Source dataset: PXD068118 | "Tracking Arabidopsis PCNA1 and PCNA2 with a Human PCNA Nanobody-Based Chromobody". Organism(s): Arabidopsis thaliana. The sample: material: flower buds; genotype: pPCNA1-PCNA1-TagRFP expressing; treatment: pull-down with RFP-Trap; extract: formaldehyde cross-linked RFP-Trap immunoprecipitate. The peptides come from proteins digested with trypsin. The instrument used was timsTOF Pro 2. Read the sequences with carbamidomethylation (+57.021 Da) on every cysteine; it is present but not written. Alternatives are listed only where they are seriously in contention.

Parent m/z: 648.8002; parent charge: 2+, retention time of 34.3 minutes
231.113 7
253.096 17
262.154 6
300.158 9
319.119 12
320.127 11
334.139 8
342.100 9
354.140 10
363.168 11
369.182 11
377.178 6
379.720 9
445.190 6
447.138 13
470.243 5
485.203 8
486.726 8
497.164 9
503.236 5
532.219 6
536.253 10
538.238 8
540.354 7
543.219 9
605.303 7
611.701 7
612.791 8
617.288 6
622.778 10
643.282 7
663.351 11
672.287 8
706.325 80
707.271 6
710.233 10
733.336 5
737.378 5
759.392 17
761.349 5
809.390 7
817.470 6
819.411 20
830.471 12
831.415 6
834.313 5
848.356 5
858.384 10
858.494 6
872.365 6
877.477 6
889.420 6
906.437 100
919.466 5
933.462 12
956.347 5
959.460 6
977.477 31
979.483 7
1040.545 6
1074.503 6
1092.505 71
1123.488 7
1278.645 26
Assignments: b3 320.127, internal FDA 334.139, internal LSED 445.190, internal SEDD 447.138, y10-NH3 2+ 538.238, y6 706.325, y7 819.411, y8-NH3 889.420, y8 906.437, y9-H2O 959.460, y9 977.477, y10-H2O 1074.503, y10 1092.505
Top candidate: GFDASLSEDDIK
Probability correct: 0.90
Formula: C55H85N13O23
Calculated mass: 1295.5881 Da
Precursor error: -1.8 ppm
Observed mass: 1295.586 Da
Residues the ladder does not order: G1-F2, S7-K12